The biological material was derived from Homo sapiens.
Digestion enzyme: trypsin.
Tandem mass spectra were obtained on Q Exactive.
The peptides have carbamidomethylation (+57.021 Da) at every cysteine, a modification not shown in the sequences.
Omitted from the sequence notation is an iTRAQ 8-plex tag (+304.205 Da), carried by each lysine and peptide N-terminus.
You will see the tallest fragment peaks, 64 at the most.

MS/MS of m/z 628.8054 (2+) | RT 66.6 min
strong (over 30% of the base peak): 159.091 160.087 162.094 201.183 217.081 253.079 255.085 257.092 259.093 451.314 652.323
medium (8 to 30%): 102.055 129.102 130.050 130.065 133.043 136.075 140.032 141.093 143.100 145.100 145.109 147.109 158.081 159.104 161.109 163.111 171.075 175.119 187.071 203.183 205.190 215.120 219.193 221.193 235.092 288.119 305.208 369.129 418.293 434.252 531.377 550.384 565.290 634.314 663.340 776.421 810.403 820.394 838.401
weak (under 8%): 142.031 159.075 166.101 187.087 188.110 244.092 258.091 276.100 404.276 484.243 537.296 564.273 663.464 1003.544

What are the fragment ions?
235.09 -> y2 +DT, 434.25 -> b1 +E, 565.29 -> b2 +M, 652.32 -> b3 +S, 838.40 -> b4 +W, 102.06 -> y1-H2O, 217.08 -> y2-H2O, 288.12 -> y3-H2O, 634.31 -> b3-H2O, 820.39 -> b4-H2O, 537.30 -> a2, 810.40 -> a4, 159.09 -> immonium W, 305.21 -> cleaved tag

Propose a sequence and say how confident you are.
- EMSWIADT	0.98

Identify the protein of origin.
Glutamate dehydrogenase 2, mitochondrial (GLUD2, P49448), residues 232 to 239; it is shared, with other genes numbering 1.

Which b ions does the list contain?
b1, b2, b3 and b4.